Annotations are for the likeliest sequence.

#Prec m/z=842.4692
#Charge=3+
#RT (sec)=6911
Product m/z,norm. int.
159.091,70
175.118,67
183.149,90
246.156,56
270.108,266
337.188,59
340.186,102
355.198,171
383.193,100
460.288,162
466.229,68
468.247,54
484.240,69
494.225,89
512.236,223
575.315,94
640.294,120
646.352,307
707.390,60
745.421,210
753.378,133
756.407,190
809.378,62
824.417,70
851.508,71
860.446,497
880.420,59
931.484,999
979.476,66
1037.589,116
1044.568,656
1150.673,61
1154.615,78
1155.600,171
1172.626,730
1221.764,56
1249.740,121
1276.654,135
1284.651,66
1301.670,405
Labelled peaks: 809.38 is y(7), 880.42 is y(8) +A, 979.48 is y(9) +V, 1276.65 is y(12) +PSI, 851.51 is b(8), 1037.59 is b(9) +W, 1150.67 is b(10) +I, 1249.74 is b(11) +V, 159.09 is immonium W
Peptide candidates:
  RPQIAIATWIVPSIVAFGTDNQK (0.90)
Modifications: none | Elemental formula: C116H185N31O32 | Theoretical neutral mass: 2524.3802 Da | Mass error: +2.2 ppm | Cleavages seen: 7 of 22 | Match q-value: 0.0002 | Protein: Probable acyl-CoA dehydrogenase FadE6 (fadE6, P95228) | Protein positions: 432-454 | Organism: Mycobacterium tuberculosis | Measured neutral mass: 2524.386 Da | Residues whose order the peaks leave open: R1-T8, P12-I14, F17-K23
Likely also present: DGPLEQLADVADTLAR (2+), giving 175.12 is y(1), 246.16 is y(2), 270.11 is b(3), 383.19 is b(4), 460.29 is y(4), 512.24 is b(5), 575.32 is y(5), 640.29 is b(6), 646.35 is y(6), 745.42 is y(7), 753.38 is b(7), 824.42 is b(8), 860.45 is y(8), 931.48 is y(9), 1044.57 is y(10), 1172.63 is y(11), 1301.67 is y(12)

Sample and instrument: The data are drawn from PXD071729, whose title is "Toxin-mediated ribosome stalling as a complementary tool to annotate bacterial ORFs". Derived from Mycobacterium tuberculosis H37Rv. The digest was prepared with trypsin. The instrument used was Orbitrap Eclipse.